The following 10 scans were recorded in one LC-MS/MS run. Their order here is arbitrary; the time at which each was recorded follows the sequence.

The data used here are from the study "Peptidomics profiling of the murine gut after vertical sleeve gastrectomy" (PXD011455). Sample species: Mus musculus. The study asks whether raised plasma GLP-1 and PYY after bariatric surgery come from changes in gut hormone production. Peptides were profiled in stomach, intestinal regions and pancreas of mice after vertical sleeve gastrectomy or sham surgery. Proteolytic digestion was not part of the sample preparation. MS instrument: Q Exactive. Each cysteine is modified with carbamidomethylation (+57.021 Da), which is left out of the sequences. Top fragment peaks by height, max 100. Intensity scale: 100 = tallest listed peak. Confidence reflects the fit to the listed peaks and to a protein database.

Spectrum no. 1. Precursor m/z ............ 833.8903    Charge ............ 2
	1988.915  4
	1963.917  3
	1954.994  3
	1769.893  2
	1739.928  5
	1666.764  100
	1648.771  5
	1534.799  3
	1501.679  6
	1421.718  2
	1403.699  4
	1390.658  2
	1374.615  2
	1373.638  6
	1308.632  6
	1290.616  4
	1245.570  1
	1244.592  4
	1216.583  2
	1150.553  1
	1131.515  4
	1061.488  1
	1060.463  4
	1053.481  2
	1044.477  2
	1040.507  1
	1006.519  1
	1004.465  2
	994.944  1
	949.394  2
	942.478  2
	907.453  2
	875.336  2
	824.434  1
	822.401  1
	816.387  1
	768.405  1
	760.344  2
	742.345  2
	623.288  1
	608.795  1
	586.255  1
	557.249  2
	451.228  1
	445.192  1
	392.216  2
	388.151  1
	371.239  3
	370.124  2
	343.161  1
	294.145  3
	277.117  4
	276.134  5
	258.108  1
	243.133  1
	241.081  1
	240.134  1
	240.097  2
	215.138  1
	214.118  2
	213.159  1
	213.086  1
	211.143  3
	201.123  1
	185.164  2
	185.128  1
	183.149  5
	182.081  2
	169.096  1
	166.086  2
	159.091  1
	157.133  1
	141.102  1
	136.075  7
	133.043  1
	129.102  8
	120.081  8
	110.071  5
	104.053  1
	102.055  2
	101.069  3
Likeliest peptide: (-17.03)-QEEFSRDGKALEQF [secure]
What each peak is:
y1: 166.09
y2: 294.15
y8: 907.45
b2: 241.08
b3: 370.12
b7: 875.34
b9: 1060.46
b10: 1131.52
b11: 1244.59
b12: 1373.64
b13: 1501.68
y2-H2O: 276.13
y2-NH3: 277.12
b10-H2O^2: 557.25
b13-H2O^2: 742.35
a2: 213.09
precursor: 1666.76
imm. E: 102.06
imm. F: 120.08
Eluted at 52.1 min

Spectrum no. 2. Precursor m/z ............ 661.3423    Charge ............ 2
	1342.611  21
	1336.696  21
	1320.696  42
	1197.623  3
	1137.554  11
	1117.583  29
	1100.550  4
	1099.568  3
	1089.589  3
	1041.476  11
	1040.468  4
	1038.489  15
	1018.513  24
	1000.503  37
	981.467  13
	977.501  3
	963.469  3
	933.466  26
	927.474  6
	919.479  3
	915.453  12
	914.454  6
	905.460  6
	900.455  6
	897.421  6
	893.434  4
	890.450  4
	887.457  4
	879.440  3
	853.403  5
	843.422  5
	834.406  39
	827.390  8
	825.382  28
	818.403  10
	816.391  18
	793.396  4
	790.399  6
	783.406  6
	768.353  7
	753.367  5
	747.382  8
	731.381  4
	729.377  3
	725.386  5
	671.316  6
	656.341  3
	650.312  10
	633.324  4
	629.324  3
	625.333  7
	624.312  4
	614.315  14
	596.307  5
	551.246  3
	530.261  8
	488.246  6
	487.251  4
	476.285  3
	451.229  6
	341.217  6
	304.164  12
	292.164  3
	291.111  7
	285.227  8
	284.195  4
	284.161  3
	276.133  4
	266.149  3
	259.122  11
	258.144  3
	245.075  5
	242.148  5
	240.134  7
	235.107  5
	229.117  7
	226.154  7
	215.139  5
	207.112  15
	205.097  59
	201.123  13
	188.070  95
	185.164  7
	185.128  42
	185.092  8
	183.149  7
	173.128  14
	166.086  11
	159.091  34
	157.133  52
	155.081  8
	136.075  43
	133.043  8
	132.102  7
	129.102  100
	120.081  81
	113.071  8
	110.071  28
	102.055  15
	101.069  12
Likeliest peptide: AIVGYKDSPSVW [secure]
What each peak is:
y1: 205.10
y2: 304.16
y4: 488.25
y7: 818.40
y8: 981.47
y9: 1038.49
y10: 1137.55
b2: 185.13
b3: 284.20
b4: 341.22
b10: 1018.51
b11: 1117.58
b9-NH3: 914.45
b10-H2O: 1000.50
b11-H2O: 1099.57
b11-NH3: 1100.55
a2: 157.13
a11: 1089.59
PSV-H2O internal: 266.15
PSV internal: 284.16
imm. Y: 136.08
imm. W: 159.09
Eluted at 50.2 min

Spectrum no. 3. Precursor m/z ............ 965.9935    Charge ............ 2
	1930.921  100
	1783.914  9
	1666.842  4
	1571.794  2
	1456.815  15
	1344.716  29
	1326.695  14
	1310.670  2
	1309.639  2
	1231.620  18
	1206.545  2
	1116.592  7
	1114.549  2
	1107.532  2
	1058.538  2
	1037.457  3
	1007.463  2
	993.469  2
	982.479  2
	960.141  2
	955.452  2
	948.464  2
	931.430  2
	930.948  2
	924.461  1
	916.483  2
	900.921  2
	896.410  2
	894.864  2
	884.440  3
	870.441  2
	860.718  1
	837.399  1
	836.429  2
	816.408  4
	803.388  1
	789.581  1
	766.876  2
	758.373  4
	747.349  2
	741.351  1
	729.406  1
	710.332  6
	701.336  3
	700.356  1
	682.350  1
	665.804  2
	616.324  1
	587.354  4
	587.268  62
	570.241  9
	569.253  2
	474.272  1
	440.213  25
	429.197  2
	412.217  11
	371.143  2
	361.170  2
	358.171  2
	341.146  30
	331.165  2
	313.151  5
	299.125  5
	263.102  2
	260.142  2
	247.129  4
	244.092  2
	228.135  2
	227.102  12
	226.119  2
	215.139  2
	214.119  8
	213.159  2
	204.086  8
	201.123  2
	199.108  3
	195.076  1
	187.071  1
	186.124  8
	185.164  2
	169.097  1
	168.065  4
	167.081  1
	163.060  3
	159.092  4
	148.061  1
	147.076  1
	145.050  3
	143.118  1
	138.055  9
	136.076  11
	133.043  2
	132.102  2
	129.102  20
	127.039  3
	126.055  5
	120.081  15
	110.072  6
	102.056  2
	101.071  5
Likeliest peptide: MKTILSNQTVDIPENVE [secure]
What each peak is:
y1: 148.06
y2: 247.13
y3: 361.17
y5: 587.27
y6: 700.36
b2: 260.14
b4: 474.27
b5: 587.35
b8: 916.48
b10: 1116.59
b11: 1231.62
b11^2: 616.32
b12: 1344.72
b16: 1783.91
y5-H2O: 569.25
y5-NH3: 570.24
y6-H2O: 682.35
b12-H2O: 1326.70
b15-H2O: 1666.84
PEN internal: 341.15
PENV internal: 440.21
imm. Q: 101.07
imm. E: 102.06
Eluted at 54.5 min

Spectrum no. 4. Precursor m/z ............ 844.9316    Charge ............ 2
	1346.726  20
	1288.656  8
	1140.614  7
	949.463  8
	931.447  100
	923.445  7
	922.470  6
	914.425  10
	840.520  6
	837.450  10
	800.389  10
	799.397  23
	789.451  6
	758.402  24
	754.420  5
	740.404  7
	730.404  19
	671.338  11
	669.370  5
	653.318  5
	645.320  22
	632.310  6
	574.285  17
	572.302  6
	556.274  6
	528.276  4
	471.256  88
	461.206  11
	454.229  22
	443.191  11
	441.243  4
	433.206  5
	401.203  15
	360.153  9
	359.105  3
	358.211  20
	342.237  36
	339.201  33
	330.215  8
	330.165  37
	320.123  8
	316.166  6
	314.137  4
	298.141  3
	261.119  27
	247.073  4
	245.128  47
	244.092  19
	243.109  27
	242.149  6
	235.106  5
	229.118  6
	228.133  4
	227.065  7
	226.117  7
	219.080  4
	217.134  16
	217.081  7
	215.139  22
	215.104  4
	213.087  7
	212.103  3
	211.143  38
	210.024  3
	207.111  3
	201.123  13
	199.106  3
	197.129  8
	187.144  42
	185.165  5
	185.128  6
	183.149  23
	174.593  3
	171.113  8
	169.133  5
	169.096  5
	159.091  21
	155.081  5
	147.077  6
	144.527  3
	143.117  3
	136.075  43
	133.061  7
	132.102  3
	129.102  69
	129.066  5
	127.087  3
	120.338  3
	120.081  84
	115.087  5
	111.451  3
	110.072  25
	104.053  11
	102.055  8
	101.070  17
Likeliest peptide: TDIAPFIPDFTPLQN [secure]
What each peak is:
y1: 133.06
y2: 261.12
y4: 471.26
y5: 572.30
y8: 931.45
y11: 1288.66
b2: 217.08
b3: 330.17
b4: 401.20
b6: 645.32
b7: 758.40
y2-H2O: 243.11
y2-NH3: 244.09
y4-NH3: 454.23
y8-NH3: 914.43
b8-H2O: 837.45
APF internal: 316.17
PLQ internal: 339.20
PFI internal: 358.21
PDF internal: 360.15
PDFTPL internal: 671.34
imm. Q: 101.07
imm. F: 120.08
Eluted at 82.5 min

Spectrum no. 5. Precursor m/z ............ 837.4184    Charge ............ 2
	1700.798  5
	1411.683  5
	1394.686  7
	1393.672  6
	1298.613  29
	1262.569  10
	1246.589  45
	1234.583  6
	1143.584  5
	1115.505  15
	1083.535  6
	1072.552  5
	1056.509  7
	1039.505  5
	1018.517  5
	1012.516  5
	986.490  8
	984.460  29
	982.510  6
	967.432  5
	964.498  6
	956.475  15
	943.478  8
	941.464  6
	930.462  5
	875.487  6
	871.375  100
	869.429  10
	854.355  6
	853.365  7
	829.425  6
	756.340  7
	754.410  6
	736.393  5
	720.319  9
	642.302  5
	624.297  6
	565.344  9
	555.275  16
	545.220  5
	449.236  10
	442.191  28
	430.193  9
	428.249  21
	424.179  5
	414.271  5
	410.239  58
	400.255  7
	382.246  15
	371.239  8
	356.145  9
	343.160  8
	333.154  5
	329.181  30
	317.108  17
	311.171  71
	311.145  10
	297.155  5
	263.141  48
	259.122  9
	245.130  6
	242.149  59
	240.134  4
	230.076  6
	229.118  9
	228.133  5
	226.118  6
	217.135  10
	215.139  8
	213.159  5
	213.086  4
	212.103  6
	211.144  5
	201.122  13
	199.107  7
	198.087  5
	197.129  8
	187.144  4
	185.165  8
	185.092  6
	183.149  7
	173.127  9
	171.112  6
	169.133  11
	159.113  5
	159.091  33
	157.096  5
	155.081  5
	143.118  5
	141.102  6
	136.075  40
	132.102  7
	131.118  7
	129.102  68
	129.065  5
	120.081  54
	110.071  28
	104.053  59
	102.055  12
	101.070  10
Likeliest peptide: LQSVPTGADLSNDLML [probable]
What each peak is:
y1: 132.10
y2: 263.14
y12: 1246.59
b2: 242.15
b3: 329.18
b4: 428.25
b8: 754.41
b9: 869.43
b10: 982.51
b13: 1298.61
b14: 1411.68
y2-H2O: 245.13
b3-H2O: 311.17
b4-H2O: 410.24
b8-H2O: 736.39
b10-H2O: 964.50
b14-H2O: 1393.67
b14-NH3: 1394.69
a4: 400.26
SND internal: 317.11
NDL internal: 343.16
DLSN internal: 430.19
PTGAD internal: 442.19
PTGADL internal: 555.28
imm. Q: 101.07
imm. M: 104.05
Eluted at 70.7 min

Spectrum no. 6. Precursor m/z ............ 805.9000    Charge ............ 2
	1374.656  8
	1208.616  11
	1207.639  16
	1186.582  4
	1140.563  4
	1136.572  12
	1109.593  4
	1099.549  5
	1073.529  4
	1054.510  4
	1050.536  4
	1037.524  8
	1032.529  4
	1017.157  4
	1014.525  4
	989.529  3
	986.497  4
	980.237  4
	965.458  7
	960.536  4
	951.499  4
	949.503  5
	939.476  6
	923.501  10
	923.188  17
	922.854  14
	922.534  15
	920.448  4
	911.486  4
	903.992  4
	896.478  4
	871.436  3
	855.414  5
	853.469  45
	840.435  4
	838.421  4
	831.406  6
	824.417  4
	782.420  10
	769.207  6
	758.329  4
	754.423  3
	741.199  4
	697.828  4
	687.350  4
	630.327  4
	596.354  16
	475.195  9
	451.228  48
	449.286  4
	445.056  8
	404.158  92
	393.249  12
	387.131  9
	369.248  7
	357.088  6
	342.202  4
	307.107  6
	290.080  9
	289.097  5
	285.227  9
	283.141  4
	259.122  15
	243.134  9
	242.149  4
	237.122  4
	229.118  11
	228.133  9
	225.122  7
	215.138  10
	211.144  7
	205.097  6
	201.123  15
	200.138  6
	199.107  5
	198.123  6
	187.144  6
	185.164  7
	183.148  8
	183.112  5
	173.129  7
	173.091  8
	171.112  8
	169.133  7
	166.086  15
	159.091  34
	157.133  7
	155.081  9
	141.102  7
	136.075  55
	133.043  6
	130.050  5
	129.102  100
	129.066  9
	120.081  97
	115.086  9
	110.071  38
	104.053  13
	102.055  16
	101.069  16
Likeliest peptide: LVVHFWAPWAPQC [secure]
What each peak is:
y2: 307.11
y3: 404.16
y4: 475.20
y6: 758.33
b4: 449.29
b5: 596.35
b7: 853.47
b10: 1207.64
y2-H2O: 289.10
y2-NH3: 290.08
y3-NH3: 387.13
a2: 185.16
imm. Q: 101.07
imm. H: 110.07
imm. F: 120.08
imm. C(cam): 133.04
imm. W: 159.09
Eluted at 71.7 min

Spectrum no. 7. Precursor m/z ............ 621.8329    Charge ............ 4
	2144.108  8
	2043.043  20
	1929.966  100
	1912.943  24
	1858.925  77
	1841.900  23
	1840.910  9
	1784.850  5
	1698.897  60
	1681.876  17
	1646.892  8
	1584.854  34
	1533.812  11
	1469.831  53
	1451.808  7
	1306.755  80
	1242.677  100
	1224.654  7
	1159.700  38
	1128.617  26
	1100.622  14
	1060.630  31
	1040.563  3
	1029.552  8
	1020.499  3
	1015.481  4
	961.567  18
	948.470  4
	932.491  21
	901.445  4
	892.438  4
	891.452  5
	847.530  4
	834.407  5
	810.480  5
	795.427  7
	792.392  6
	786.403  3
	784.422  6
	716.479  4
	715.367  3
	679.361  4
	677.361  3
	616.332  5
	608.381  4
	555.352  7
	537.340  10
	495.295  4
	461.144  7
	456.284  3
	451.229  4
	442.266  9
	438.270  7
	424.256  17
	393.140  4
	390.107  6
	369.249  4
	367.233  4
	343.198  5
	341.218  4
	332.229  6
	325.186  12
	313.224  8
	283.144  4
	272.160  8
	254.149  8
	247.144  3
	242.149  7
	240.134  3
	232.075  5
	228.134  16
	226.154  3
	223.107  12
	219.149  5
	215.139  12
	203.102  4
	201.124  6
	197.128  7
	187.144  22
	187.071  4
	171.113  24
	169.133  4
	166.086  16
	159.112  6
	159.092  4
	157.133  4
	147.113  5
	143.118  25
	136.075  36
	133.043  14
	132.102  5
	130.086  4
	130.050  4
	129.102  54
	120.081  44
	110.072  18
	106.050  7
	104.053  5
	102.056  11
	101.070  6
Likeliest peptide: VAGLTIACNDYFVVNMKQKGKK [secure]
What each peak is:
y1: 147.11
y3: 332.23
y6: 716.48
y7: 847.53
y7^2: 424.26
y8: 961.57
y9: 1060.63
y10: 1159.70
y11: 1306.76
y12: 1469.83
y13: 1584.85
y14: 1698.90
y15: 1858.93
y16: 1929.97
y17: 2043.04
y18: 2144.11
y18^3: 715.37
b2: 171.11
b3: 228.13
b4: 341.22
b5: 442.27
b6: 555.35
b10: 1015.48
y1-H2O: 129.10
y1-NH3: 130.09
y13-NH3^2: 784.42
y14-NH3: 1681.88
y15-H2O: 1840.91
y15-NH3: 1841.90
y16-NH3: 1912.94
b6-H2O: 537.34
b7-H2O: 608.38
a2: 143.12
a4: 313.22
LT-CO internal: 187.14
LT-H2O internal: 197.13
LT internal: 215.14
FV-CO internal: 219.15
AC internal: 232.08
AGL internal: 242.15
FV internal: 247.14
GLT-H2O internal: 254.15
GLT internal: 272.16
AGLT internal: 343.20
CND internal: 390.11
NDY internal: 393.14
ACND internal: 461.14
imm. Q: 101.07
imm. M: 104.05
imm. F: 120.08
imm. C(cam): 133.04
imm. Y: 136.08
Eluted at 44.6 min

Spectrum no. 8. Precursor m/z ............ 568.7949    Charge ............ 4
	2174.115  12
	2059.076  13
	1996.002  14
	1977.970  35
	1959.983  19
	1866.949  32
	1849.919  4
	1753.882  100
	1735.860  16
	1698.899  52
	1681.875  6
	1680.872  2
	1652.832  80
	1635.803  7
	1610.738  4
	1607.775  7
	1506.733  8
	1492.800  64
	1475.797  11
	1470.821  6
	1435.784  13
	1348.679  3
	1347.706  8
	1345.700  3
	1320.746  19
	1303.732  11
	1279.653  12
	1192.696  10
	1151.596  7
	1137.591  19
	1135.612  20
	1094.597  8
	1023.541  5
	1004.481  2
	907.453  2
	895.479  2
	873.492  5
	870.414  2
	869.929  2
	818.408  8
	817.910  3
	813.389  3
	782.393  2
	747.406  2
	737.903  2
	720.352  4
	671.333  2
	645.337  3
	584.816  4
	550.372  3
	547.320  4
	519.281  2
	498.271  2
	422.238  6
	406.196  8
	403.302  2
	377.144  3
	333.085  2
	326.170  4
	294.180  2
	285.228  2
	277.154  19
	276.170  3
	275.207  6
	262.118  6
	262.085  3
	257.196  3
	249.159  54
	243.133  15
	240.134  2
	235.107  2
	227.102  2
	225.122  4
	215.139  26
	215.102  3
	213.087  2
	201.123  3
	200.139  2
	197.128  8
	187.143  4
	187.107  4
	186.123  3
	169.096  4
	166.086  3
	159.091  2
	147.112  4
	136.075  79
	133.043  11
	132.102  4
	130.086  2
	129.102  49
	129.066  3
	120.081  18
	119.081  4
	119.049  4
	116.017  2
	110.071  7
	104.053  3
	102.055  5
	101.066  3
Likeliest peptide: YLELTCGDQVCRQVFKKK [secure]
What each peak is:
y1: 147.11
y2: 275.21
y3: 403.30
y4: 550.37
y8^2: 547.32
y9: 1192.70
y10: 1320.75
y11: 1435.78
y12: 1492.80
y12^3: 498.27
y13: 1652.83
y14: 1753.88
y15: 1866.95
y16: 1996.00
b2: 277.15
b3: 406.20
b4: 519.28
y1-H2O: 129.10
y1-NH3: 130.09
y2-H2O: 257.20
y10-NH3: 1303.73
y12-H2O^2: 737.90
y13-NH3: 1635.80
y13-H2O^2: 817.91
y13-NH3^2: 818.41
y14-H2O: 1735.86
a2: 249.16
LT-CO internal: 187.14
LT-H2O internal: 197.13
LT internal: 215.14
LE-H2O internal: 225.12
LE internal: 243.13
TC internal: 262.09
FK internal: 276.17
CGD internal: 333.09
imm. E: 102.06
imm. F: 120.08
imm. C(cam): 133.04
imm. Y: 136.08
Eluted at 40.1 min

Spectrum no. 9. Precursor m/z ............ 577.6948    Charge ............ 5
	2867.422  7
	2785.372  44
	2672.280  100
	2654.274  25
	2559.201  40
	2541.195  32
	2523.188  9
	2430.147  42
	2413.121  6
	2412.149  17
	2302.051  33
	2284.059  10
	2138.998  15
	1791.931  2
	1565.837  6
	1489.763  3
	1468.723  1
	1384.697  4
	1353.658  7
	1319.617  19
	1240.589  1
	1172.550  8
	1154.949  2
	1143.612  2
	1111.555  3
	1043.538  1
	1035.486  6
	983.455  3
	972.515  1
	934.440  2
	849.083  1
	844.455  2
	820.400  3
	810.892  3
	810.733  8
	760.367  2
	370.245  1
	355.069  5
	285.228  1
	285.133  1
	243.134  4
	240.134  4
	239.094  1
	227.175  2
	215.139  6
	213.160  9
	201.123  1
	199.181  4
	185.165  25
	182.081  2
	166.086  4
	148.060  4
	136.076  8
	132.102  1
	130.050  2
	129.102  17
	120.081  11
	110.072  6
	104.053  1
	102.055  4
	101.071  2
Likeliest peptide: VIIEKYYTRLGNDFHTNKRVCEE [secure]
What each peak is:
y1: 148.06
y6: 820.40
y7: 934.44
y8: 1035.49
y9: 1172.55
y10: 1319.62
y17: 2139.00
y18: 2302.05
y19: 2430.15
y19^3: 810.73
y20: 2559.20
y21: 2672.28
y22: 2785.37
b2: 213.16
b13: 1565.84
y1-H2O: 130.05
y18-H2O: 2284.06
y19-H2O: 2412.15
y19-NH3: 2413.12
y20-H2O: 2541.20
y21-H2O: 2654.27
a2: 185.17
II-CO internal: 199.18
IE-CO internal: 215.14
II internal: 227.18
IE internal: 243.13
FH internal: 285.13
imm. E: 102.06
imm. H: 110.07
imm. F: 120.08
imm. Y: 136.08
Eluted at 40.8 min

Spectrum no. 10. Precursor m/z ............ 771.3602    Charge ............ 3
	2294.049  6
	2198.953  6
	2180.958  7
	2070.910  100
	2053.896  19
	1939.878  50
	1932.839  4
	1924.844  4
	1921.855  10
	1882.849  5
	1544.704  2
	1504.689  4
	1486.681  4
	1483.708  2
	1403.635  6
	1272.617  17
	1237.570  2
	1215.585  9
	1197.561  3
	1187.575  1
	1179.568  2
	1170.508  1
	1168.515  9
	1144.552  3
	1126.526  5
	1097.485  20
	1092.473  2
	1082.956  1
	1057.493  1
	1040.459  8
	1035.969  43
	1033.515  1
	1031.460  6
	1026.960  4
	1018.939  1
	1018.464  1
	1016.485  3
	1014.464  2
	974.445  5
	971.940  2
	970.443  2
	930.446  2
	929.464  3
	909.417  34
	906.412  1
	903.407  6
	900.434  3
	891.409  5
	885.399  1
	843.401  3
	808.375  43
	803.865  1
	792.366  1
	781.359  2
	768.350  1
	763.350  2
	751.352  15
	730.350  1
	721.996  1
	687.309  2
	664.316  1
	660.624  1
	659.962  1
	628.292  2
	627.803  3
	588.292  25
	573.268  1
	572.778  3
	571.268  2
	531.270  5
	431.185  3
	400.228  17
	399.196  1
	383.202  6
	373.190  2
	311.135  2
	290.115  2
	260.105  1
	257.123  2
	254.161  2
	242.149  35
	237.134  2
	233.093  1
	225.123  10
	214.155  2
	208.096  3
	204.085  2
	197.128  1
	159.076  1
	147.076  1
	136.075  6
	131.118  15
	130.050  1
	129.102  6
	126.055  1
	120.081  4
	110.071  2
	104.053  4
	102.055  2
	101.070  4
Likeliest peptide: LQMGTNRGASQAGMTGYGMPRQ [secure]
What each peak is:
y1: 147.08
y3: 400.23
y5: 588.29
y6: 751.35
y7: 808.38
y8: 909.42
y9: 1040.46
y10: 1097.49
y11: 1168.52
y18: 1882.85
y19: 1939.88
y19^2: 970.44
y20: 2070.91
y20^2: 1035.97
y21: 2198.95
b2: 242.15
b3: 373.19
b9: 929.46
b10: 1016.49
b11: 1144.55
b11^2: 572.78
b12: 1215.59
b13: 1272.62
b14: 1403.64
b15: 1504.69
b16^2: 781.36
b18^2: 891.41
y1-NH3: 130.05
y3-NH3: 383.20
y5-NH3: 571.27
y19-H2O: 1921.86
y20-NH3: 2053.90
y20-H2O^2: 1026.96
y21-H2O: 2180.96
b2-NH3: 225.12
b11-H2O: 1126.53
b12-H2O: 1197.56
b13-H2O^2: 627.80
b13-NH3^2: 628.29
b15-H2O: 1486.68
b16-NH3: 1544.70
a2: 214.16
GT internal: 159.08
MT internal: 233.09
PR internal: 254.16
QAG internal: 257.12
QM internal: 260.11
MGT internal: 290.12
imm. Q: 101.07
imm. M: 104.05
imm. Y: 136.08
Eluted at 39.2 min